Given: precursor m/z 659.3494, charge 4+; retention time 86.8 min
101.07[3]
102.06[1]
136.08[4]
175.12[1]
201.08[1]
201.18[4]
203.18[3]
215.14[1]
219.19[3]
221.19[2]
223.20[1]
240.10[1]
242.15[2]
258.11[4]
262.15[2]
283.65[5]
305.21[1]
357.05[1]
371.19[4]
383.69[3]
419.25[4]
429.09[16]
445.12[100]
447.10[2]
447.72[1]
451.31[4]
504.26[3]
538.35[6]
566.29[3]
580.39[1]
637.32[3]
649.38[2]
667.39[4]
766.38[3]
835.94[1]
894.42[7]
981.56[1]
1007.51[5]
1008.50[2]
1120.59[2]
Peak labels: 451.31 is y1, 538.35 is y2, 667.39 is y3, 981.56 is y6, 419.25 is b1, 566.29 is b2, 637.32 is b3, 894.42 is b5, 1007.51 is b6, 1120.59 is b7, 649.38 is y3-H2O, 371.19 is internal EQI, 101.07 is immonium Q, 102.06 is immonium E, 136.08 is immonium Y, 305.21 is tag ion, 1008.50 is b6 isotope
Top hit: [+304.2054]-NM[+15.9949]AEQIIQEIYSQVQ[+0.9840]SK[+304.2054]
Confidence: 0.95
Mods: an iTRAQ 8-plex tag on the N-terminus, oxidation on M2, deamidation on Q15 and an iTRAQ 8-plex tag on K17 | Theoretical neutral mass: 2633.3832 Da | Explained intensity: 26%

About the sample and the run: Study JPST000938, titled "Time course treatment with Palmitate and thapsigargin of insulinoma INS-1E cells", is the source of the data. The biological material was derived from Rattus rattus. Cleavage enzyme: trypsin. Fragmentation was carried out by HCD, with LTQ Orbitrap Velos as the instrument.